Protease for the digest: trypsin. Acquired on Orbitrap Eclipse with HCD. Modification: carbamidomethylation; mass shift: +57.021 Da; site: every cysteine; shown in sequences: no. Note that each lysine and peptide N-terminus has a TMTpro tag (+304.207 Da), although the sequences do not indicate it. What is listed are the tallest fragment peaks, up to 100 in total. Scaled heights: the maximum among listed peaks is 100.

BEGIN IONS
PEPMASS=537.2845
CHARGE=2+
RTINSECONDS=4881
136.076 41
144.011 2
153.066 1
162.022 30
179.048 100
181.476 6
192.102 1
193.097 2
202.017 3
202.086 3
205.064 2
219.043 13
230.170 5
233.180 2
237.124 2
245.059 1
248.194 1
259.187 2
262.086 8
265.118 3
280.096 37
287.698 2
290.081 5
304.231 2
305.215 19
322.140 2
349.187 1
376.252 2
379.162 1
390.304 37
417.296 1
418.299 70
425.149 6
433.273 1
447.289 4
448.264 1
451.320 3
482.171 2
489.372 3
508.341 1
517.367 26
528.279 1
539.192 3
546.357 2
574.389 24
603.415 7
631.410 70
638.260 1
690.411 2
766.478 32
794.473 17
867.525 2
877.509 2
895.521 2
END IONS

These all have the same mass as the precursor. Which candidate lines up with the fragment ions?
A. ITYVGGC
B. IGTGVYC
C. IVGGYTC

Choice C (IVGGYTC).

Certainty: confident, 99%
Labelled peaks:
136.076  Y immonium
179.048  y1
237.124  int. YT-CO
262.086  y2-H2O
265.118  int. YT
280.096  y2
305.215  whole tag
322.140  int. GYT
379.162  int. GGYT
390.304  a1
418.299  b1
425.149  y3-H2O
482.171  y4-H2O
489.372  a2
517.367  b2
528.279  precursor-H2O++
539.192  y5-H2O
574.389  b3
603.415  a4
631.410  b4
638.260  y6-H2O
766.478  a5
794.473  b5
867.525  a6
877.509  b6-H2O
895.521  b6